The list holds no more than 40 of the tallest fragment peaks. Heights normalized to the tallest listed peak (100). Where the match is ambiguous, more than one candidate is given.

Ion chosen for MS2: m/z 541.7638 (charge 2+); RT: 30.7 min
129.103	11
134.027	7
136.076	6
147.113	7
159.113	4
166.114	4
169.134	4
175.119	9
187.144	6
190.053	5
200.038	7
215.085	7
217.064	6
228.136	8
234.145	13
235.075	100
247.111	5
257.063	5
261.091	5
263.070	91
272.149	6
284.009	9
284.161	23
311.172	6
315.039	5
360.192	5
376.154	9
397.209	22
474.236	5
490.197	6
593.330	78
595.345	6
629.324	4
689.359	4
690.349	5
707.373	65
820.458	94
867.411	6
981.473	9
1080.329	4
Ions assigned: 147.113 y_1 | 234.145 y_2 | 397.209 y_3 | 593.330 y_5 | 981.473 y_8 | 490.197 b_4 | 129.103 y_1-H2O | 690.349 y_6-H2O | 360.192 PVY internal | 136.076 Imm-Y
Leading candidate: TC[+57.0215]IN[+0.9840]PVYSK 55%; TC[+57.0215]INPVYSK selected as M+1 40%
Either deamidation, or the instrument picked a heavier isotope.
Source protein: Copine-4 (CPNE4, Q96A23)

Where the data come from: Origin (species): Homo sapiens. Digestion of the proteins employed trypsin. Fragmented using HCD.